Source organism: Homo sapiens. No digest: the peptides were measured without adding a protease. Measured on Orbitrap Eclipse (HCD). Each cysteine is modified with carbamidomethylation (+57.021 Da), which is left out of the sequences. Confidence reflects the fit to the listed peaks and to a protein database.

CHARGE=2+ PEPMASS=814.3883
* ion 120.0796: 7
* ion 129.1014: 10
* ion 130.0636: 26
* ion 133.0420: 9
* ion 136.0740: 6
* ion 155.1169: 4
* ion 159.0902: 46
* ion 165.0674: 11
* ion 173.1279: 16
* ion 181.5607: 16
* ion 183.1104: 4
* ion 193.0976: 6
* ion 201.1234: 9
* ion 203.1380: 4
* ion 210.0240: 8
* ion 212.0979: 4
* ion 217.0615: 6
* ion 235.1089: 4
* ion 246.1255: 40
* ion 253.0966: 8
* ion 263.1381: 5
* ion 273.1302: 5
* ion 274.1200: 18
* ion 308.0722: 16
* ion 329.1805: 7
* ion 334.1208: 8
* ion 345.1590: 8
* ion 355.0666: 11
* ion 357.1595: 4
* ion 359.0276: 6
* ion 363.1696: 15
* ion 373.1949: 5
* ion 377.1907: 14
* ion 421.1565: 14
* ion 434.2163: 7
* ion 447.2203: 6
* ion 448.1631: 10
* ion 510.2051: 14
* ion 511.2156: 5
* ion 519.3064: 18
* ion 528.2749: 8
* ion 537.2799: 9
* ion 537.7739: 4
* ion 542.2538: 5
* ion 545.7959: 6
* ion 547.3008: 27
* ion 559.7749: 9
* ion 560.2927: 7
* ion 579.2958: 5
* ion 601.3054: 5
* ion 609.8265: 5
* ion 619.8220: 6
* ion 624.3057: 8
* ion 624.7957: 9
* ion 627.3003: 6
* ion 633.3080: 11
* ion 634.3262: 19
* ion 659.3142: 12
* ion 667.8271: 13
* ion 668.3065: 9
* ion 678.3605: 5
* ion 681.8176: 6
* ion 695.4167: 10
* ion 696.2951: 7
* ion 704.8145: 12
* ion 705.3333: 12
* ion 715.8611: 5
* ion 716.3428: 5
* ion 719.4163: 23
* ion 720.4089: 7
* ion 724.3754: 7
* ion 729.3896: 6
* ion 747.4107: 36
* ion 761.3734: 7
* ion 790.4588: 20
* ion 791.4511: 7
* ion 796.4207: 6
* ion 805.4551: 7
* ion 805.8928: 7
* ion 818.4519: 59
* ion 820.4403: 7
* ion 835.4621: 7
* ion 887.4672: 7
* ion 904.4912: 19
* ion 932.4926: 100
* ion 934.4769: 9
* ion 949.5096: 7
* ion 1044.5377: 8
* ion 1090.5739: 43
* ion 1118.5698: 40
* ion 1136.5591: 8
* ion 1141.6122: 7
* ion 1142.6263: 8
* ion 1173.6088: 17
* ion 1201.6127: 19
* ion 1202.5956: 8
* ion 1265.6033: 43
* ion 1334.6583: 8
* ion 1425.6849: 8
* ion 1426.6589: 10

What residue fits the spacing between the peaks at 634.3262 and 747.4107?
A gap of 113.0845 fits leucine or isoleucine (L/I), residue mass 113.0841.

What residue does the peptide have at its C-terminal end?
Alanine [A].

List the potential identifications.
GYRGISLANWM(ox)CLA, probability 99%

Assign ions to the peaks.
203.1380 y2; 363.1696 y3; 510.2051 y4; 696.2951 y5; 377.1907 b3; 434.2163 b4; 547.3008 b5; 634.3262 b6; 747.4107 b7; 818.4519 b8; 932.4926 b9; 1118.5698 b10; 1265.6033 b11; 633.3080 b11++; 345.1590 y3-H2O; 729.3896 b7-H2O; 1201.6127 b11-CH4SO; 624.3057 b11-H2O++; 624.7957 b11-NH3++; 704.8145 b12-NH3++; 193.0976 a2; 519.3064 a5; 719.4163 a7; 790.4588 a8; 1090.5739 a10; 421.1565 internal M(ox)CL; 448.1631 internal NWM(ox); 133.0420 immonium C(cam); 136.0740 immonium Y; 159.0902 immonium W

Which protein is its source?
Lysozyme C (LYZ, P61626), residues 37 to 50.